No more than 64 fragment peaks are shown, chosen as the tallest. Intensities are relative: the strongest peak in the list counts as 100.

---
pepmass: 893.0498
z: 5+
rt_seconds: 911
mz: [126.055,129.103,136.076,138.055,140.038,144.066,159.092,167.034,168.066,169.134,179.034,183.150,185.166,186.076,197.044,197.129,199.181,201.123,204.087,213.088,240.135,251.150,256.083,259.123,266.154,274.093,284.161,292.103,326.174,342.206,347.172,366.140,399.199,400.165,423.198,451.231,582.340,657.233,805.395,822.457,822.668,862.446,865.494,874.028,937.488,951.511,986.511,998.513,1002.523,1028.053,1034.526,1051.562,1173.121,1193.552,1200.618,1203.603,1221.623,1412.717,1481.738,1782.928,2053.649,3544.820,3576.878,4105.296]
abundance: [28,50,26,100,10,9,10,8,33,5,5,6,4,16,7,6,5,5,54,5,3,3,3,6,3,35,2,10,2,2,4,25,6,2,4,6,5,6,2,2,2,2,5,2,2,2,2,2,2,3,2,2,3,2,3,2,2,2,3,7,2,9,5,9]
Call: unknown

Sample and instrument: Sample details: strain: Vero; material: cell culture supernatant; extract: SP3 bead-based trypsin digest. Proteolysis was carried out with trypsin. Spectrometer: Q Exactive.